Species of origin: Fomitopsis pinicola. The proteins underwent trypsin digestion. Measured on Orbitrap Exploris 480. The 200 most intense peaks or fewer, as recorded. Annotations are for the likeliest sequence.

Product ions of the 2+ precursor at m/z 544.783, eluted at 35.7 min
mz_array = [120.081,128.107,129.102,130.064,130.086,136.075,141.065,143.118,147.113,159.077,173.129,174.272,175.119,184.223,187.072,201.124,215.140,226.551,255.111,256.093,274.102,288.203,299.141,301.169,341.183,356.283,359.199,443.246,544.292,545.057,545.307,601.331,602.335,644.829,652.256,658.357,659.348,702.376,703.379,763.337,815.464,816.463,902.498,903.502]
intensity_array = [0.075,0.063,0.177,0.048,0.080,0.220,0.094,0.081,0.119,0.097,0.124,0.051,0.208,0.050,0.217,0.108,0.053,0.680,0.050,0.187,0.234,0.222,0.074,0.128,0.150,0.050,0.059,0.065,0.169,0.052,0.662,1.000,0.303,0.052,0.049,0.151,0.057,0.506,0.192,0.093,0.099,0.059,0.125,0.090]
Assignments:
a2	159.077
internal SL-CO	173.129
y1	175.119
b2	187.072
internal SL	201.124
internal LT	215.140
b3-H2O	256.093
b3	274.102
y2	288.203
y5++	301.169
y5	601.331
y5 iso1	602.335
y6	702.376
y6 iso1	703.379
y7	815.464
y7 iso1	816.463
y8	902.498
y8 iso1	903.502
Match: ADSLTPSELR
Posterior probability: 99%
Formula: C45H77N13O18 | Observed mass: 1087.551 Da | Order not fixed by the main ion series: A1-D2, P6-E8